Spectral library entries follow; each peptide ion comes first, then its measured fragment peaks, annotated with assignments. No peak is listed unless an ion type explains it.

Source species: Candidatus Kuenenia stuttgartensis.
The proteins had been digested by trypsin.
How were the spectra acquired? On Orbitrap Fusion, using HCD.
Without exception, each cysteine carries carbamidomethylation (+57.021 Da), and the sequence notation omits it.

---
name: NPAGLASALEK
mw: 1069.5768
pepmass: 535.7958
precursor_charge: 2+
Mz: [129.103,130.087,141.103,147.114,157.134,169.098,184.109,185.129,195.078,212.104,226.120,242.151,243.135,258.146,265.131,266.115,276.157,283.142,323.137,339.204,340.163,343.199,389.242,401.205,410.242,425.253,435.242,436.221,453.248,460.279,478.777,497.275,507.259,526.793,527.284,547.312,600.339,618.349,664.345,731.434,770.445,788.456,859.493,956.546]
I: [0.09,0.04,0.07,0.14,0.02,0.08,0.11,0.02,0.16,0.41,0.04,0.03,0.02,0.10,0.10,0.26,0.13,0.13,0.13,0.03,0.07,0.02,0.12,0.02,0.02,0.02,0.05,0.04,0.04,0.10,0.37,0.02,0.02,0.05,0.03,0.30,0.03,0.76,0.02,0.16,0.03,1.00,0.47,0.03]
annotation: ["y1-H2O","y1-NH3","int PA-CO","y1","int LA-CO","int PA","a2","int LA","b2-NH3","b2","int PAG","int AGL","int LE","y2-H2O","b3-H2O","b3-NH3","y2","b3","b4-NH3","int PAGL","b4","int LASA","y3","int SALE","int PAGLA","a5","b5-H2O","b5-NH3","b5","y4","y10++","int PAGLAS","b6-NH3","precursor-H2O++","precursor-NH3++","y5","y6-H2O","y6","b8-H2O","y7","y8-H2O","y8","y9","y10"]
Confidence: 0.99

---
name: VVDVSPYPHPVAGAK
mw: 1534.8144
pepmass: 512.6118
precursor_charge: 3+
Mz: [129.103,130.087,136.077,147.114,171.150,199.146,200.141,201.125,302.137,314.173,340.200,346.211,348.158,388.727,470.259,518.786,542.333,562.303,669.352,679.393,776.447,939.512,1036.565,1123.597]
I: [0.52,0.06,0.23,0.09,0.79,0.24,0.07,0.48,0.09,0.22,0.14,0.07,0.15,0.29,0.09,0.26,0.60,0.30,0.15,0.11,1.00,0.13,0.44,0.14]
annotation: ["y1-H2O","y1-NH3","imm. Y","y1","a2","b2","y2-H2O","y2-NH3","int DVS","b3","y7++","y4","int SPY","y8++","y9++","y10++","y6","y11++","y13++","y7","y8","y9","y10","y11"]
Confidence: 0.99

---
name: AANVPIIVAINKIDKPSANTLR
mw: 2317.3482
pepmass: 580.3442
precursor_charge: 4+
Mz: [143.082,186.125,257.126,311.173,324.230,328.199,356.194,655.064,655.400,678.887,735.429,758.419,770.948,820.482,820.984,877.025,877.526,886.516,933.566,934.068,982.093,1001.544,1114.627]
I: [0.29,0.42,0.69,0.12,0.28,0.29,0.12,0.30,0.42,0.15,0.19,0.74,0.53,0.63,0.81,0.82,1.00,0.21,0.17,0.28,0.23,0.34,0.17]
annotation: ["b2","y3-H2O++","b3","int NVP","int PII","a4","b4","y18+++","y18+++ M+1","y12++","y13++","y7","y14++","y15++","y15++ M+1","y16++","y16++ M+1","y8","y17++","y17++ M+1","y18++","y9","y10"]
Confidence: 0.99

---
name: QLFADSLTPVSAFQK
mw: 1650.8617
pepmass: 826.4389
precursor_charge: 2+
Mz: [120.081,129.103,147.114,169.135,197.130,214.156,219.114,224.141,225.125,242.151,257.162,258.146,261.161,274.105,275.173,276.136,284.162,334.141,355.199,371.210,372.194,389.220,421.174,422.242,442.247,443.231,460.258,493.280,502.269,557.275,558.256,580.312,630.328,644.307,645.291,679.380,757.393,758.424,776.434,817.437,858.440,859.425,877.482,990.566,1077.599,1174.615,1192.626,1212.631,1245.655,1263.663,1359.700,1410.733]
I: [0.34,0.03,0.05,0.04,0.20,0.51,0.05,0.13,0.06,0.32,0.03,0.07,0.03,0.03,0.08,0.06,0.04,0.14,0.05,0.07,0.32,0.26,0.03,0.18,0.06,0.13,0.04,0.14,0.05,0.12,0.07,0.28,0.08,0.04,0.10,0.03,0.04,0.03,1.00,0.28,0.11,0.03,0.52,0.18,0.32,0.04,0.34,0.03,0.03,0.36,0.03,0.40]
annotation: ["imm. F","y1-H2O","y1","int PV-CO","int PV","a2","int FA","b2-H2O","b2-NH3","b2","y2-H2O","y2-NH3","int LF","int ADS","y2","int FQ","int PVS","int FAD","int PVSA","b3-H2O","b3-NH3","b3","int FADS","y3","b4-H2O","b4-NH3","b4","y4","int PVSAF","b5-H2O","b5-NH3","y5","int PVSAFQ","b6-H2O","b6-NH3","y6","b7-H2O","y7-H2O","y7","precursor-H2O++","b8-H2O","b8-NH3","y8","y9","y10","y11-H2O","y11","b12-H2O","y12-H2O","y12","b13-H2O","y13"]
Confidence: 0.99